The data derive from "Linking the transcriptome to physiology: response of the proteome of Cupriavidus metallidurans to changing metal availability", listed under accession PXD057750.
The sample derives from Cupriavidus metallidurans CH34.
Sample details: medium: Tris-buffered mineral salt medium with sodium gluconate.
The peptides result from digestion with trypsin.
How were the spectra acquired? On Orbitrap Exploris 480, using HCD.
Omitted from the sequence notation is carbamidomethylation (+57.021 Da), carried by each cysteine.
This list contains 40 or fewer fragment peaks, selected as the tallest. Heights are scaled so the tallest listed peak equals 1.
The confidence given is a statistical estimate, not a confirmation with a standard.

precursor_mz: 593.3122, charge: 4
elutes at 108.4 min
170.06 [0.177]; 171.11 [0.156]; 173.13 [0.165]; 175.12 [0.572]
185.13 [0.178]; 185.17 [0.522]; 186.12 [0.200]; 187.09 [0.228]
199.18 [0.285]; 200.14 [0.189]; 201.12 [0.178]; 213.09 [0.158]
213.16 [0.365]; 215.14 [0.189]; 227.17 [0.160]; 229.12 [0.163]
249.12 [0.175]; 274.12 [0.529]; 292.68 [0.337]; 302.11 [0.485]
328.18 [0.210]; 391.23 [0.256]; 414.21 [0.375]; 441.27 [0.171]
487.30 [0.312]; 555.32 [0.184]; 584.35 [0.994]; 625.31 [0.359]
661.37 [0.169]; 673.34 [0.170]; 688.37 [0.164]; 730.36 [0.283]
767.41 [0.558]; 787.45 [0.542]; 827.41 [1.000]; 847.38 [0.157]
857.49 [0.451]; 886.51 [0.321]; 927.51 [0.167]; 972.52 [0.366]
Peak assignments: 175.12 = y1 +R, 487.30 = y4 +QAL, 584.35 = y5 +P, 292.68 = y5++, 200.14 = b2 +AK
Possible identities:
#1 AKIEGFIVSEHM(ox)ELWPQALR 0.60
#2 something else 0.40
Neutral mass: 2369.220 Da
Further peaks fit a co-eluting peptide: LLDVLASIQPGGNAAANR, charge 3, m/z 593.99; its peaks: 227.17 = b2, 441.27 = b4, 673.34 = y7, 730.36 = y8, 827.41 = y9